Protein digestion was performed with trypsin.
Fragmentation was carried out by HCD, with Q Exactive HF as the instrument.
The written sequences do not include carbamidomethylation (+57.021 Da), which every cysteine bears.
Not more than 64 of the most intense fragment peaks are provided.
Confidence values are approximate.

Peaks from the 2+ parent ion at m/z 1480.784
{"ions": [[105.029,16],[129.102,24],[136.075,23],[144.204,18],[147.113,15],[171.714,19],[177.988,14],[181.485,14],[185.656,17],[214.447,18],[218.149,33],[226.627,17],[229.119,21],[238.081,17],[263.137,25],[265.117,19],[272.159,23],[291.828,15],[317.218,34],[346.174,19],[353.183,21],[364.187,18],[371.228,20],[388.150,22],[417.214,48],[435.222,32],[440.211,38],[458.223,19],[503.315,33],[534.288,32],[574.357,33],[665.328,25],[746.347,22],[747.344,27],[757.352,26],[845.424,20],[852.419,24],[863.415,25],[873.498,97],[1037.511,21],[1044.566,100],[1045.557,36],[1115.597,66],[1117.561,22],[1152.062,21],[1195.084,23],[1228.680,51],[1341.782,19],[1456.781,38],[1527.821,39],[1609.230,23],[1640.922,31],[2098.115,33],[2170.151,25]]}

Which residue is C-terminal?
Lysine, K.

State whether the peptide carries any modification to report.
No modifications to list.

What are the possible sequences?
VYTAVNGSAPSSSVLADLLAGNPTTASVVAK
Match probability: 99%
Could also be: none in contention

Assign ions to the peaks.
{"129.10": "y1-H2O", "136.08": "immonium Y", "147.11": "y1", "218.15": "y2", "229.12": "internal DL", "263.14": "b2", "265.12": "internal YT", "272.16": "internal TAV", "317.22": "y3", "346.17": "b3-H2O", "364.19": "b3", "371.23": "internal SVLA", "417.21": "b4-H2O", "435.22": "b4", "458.22": "internal PSSSV", "503.32": "y5", "534.29": "b5", "574.36": "y6", "845.42": "b9-H2O", "863.42": "b9", "873.50": "y9", "1044.57": "y11", "1115.60": "y12", "1228.68": "y13", "1341.78": "y14", "1456.78": "y15", "1527.82": "y16", "1640.92": "y17", "2098.12": "y22"}

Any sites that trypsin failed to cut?
None present.

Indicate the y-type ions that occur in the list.
y1, y2, y3, y5, y6, y9, y11, y12, y13, y14, y15, y16, y17 and y22.